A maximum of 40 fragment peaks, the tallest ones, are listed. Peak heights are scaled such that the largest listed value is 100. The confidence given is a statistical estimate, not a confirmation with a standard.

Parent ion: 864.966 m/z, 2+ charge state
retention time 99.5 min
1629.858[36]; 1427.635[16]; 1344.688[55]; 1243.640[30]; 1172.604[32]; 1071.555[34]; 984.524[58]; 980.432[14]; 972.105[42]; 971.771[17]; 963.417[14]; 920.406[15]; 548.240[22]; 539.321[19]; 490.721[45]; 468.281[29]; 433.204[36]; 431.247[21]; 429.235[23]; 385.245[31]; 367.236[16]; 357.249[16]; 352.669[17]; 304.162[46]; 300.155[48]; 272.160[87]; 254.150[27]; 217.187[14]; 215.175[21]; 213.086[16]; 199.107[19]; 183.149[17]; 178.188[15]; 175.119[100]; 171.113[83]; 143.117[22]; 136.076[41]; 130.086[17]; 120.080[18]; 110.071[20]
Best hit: [+28.0313]-AATITATSPGALWGLDR
Reliability: 0.90
Close rivals: none
Elemental formula: C77H125N21O24; Calculated mass: 1727.9206 Da; Backbone bonds with an ion: 9 of 16; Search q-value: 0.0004; Organism: Mus musculus; Precursor neutral mass: 1727.917 Da; Order not shown by the fragments: P9-D16
Labelled peaks:
1629.858[36] (y16); 1427.635[16] (unassigned); 1344.688[55] (y13); 1243.640[30] (y12); 1172.604[32] (y11); 1071.555[34] (y10); 984.524[58] (y9); 980.432[14] (unassigned); 972.105[42] (unassigned); 971.771[17] (unassigned); 963.417[14] (unassigned); 920.406[15] (unassigned); 548.240[22] (unassigned); 539.321[19] (b6-H2O); 490.721[45] (unassigned); 468.281[29] (b5-H2O); 433.204[36] (unassigned); 431.247[21] (unassigned); 429.235[23] (unassigned); 385.245[31] (b4); 367.236[16] (b4-H2O); 357.249[16] (a4); 352.669[17] (unassigned); 304.162[46] (unassigned); 300.155[48] (unassigned); 272.160[87] (b3); 254.150[27] (b3-H2O); 217.187[14] (unassigned); 215.175[21] (unassigned); 213.086[16] (unassigned); 199.107[19] (unassigned); 183.149[17] (unassigned); 178.188[15] (unassigned); 175.119[100] (y1); 171.113[83] (b2); 143.117[22] (a2); 136.076[41] (unassigned); 130.086[17] (unassigned); 120.080[18] (unassigned); 110.071[20] (unassigned)

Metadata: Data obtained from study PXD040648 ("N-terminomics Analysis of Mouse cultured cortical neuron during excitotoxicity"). The sample comes from Mus musculus. Sample conditions: strain: C57BL/6; material: primary cortical neurons (embryonic, 7 days in vitro); medium: neurobasal medium with B27; extract: N-terminal peptide enrichment (TAILS); fraction: fraction 2. Proteins were proteolysed with trypsin. Acquisition: HCD on LTQ Orbitrap.